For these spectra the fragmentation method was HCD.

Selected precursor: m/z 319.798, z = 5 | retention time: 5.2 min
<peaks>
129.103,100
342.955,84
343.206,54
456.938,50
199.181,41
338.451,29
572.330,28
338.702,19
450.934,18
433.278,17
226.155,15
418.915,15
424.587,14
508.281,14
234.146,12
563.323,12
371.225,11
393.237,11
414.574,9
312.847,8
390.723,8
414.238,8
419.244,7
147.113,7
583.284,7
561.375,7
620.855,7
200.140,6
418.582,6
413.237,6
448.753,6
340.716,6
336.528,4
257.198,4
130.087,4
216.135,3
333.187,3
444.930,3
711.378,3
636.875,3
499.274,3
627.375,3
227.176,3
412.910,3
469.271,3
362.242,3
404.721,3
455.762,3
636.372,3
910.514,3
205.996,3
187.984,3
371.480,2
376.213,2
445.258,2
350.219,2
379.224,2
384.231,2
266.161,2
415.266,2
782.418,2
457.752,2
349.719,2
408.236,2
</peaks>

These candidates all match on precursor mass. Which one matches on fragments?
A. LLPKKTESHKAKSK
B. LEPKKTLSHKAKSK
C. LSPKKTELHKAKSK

Answer: A

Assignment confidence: high, 99%
Fragment annotation:
129.103 → y(1)-H2O
130.087 → y(1)-NH3
147.113 → y(1)
199.181 → a(2)
216.135 → y(2)-H2O
227.176 → b(2)
234.146 → y(2)
340.716 → y(6)-H2O^2
349.719 → y(6)^2
362.242 → y(3)
384.231 → y(7)-H2O^2
393.237 → y(7)^2
415.266 → y(4)-H2O
424.587 → y(11)^3
433.278 → y(4)
448.753 → y(8)-H2O^2
456.938 → y(12)^3
457.752 → y(8)^2
499.274 → y(9)-H2O^2
508.281 → y(9)^2
561.375 → y(5)
563.323 → y(10)-H2O^2
572.330 → y(10)^2
627.375 → y(11)-H2O^2
636.372 → y(11)^2
636.875 → y(11)^2 M+1